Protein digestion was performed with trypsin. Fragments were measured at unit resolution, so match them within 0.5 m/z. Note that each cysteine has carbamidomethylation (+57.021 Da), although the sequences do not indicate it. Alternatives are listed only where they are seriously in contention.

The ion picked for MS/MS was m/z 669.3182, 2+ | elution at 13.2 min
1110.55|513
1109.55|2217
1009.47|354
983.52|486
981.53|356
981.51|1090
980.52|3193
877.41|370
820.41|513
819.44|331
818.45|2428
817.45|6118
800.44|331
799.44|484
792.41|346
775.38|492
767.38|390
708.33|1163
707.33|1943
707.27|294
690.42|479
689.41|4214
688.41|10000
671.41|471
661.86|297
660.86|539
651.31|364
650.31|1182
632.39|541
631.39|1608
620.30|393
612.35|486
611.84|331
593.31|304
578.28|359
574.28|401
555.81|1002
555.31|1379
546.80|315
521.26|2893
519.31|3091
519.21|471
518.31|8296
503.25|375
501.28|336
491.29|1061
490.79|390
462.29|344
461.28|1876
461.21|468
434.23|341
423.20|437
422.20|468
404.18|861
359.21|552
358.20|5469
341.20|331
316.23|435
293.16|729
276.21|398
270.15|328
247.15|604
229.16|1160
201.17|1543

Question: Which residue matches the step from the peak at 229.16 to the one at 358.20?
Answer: Taking the difference yields 129.04, in agreement with glutamate (E), residue mass 129.04.

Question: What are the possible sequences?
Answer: DIEYEGLGGQTR
Probability correct: 0.99

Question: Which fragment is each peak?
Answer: y7+ (688.41), y5+ (518.31), y8+ (817.45), b3+ (358.20), y7+ isotope (689.41), y9+ (980.52), b4+ (521.26), y8+ isotope (818.45), y10+ (1109.55), b6+ (707.33), y4+ (461.28), y6+ (631.39), a2+ (201.17), y10++ (555.31), b5+ (650.31), b6+ isotope (708.33), b2+ (229.16), y9+ isotope (981.51), y3+ (404.18), b3+ isotope (359.21), b7+ (820.41), y10+ isotope (1110.55), y8-H2O+ (799.44), y5+ isotope (519.21), y7-NH3+ (671.41), y6++ (316.23), y2+ (276.21), y9++ (490.79), b4-H2O+ (503.25), b8+ (877.41), b5+ isotope (651.31), a7+ (792.41), y4+ isotope (462.29), y5-NH3+ (501.28), y11++ (611.84)

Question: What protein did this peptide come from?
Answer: Membrane protein TMS1 (TMS1, Q12116), residues 336 to 347.